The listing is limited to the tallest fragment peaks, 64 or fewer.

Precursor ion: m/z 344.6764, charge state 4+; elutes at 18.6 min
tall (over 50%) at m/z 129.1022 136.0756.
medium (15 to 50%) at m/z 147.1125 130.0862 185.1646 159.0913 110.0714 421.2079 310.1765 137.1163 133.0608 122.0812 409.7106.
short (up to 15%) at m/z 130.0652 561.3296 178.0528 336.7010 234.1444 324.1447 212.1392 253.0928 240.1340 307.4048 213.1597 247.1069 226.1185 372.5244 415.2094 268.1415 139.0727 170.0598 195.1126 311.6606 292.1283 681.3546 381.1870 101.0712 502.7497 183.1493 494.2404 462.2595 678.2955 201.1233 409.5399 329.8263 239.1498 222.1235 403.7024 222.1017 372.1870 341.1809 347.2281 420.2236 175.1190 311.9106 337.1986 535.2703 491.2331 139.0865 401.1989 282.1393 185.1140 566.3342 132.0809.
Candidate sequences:
1. DQKWHDKQYK | very strong
Modified residues: none; Molecular formula: C62H90N18O18; Precursor error: +6.1 ppm; Matched intensity: 51%; Bonds covered: 6 of 9; Protein: Small ribosomal subunit protein uS12 (RPS23, P62266); Residues: 19-28; Taxon: Homo sapiens; Residues the ladder does not order: D1-K3, K7-Q8
Peaks accounted for:
  147.1125 y1
  310.1765 y2
  566.3342 y4
  681.3546 y5
  341.1809 y5^2
  409.7106 y6^2
  502.7497 y7^2
  372.1870 b3
  129.1022 y1-H2O
  130.0862 y1-NH3
  420.2236 y3-H2O
  421.2079 y3-NH3
  401.1989 y6-NH3^2
  494.2404 y7-NH3^2
  678.2955 b5-NH3
  381.1870 int(HDK)
  101.0712 imm Q
  110.0714 imm H
  136.0756 imm Y
  159.0913 imm W

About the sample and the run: The sample was obtained from Homo sapiens. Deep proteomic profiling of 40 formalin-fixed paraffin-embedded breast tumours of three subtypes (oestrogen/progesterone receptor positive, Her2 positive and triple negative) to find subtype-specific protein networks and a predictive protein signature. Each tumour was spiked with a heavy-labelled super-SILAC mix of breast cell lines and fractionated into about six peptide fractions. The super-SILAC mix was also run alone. Recorded for this sample: material: breast tumour tissue (FFPE) spiked with super-SILAC mix. Proteins were subjected to digestion with trypsin. Fragmentation was done with HCD.